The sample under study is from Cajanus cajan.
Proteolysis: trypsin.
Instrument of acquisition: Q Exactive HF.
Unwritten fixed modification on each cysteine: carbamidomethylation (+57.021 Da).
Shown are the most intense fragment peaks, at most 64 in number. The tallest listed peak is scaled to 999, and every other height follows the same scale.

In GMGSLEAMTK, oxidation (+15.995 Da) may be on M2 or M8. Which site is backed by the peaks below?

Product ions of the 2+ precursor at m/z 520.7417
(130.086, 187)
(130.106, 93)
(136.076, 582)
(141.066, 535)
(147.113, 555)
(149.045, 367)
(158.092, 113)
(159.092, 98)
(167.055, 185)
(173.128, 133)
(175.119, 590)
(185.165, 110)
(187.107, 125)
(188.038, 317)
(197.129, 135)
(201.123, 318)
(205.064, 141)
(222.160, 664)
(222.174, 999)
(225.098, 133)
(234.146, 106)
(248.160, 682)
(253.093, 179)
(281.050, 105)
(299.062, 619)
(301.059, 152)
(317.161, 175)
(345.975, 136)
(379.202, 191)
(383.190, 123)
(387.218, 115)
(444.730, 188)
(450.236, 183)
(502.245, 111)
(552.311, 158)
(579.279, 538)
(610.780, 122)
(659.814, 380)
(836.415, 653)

Compatible with y3 at 379.202, y5 at 579.279 and y8 at 836.415: M2. Not compatible: M8. The peptide is GM[Oxidation]GSLEAMTK, with the modification on M2.

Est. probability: 0.99
Identified fragments: 147.113 y1 | 248.160 y2 | 379.202 y3 | 450.236 y4 | 579.279 y5 | 836.415 y8 | 205.064 b2 | 130.086 y1-17 | 141.066 b2-64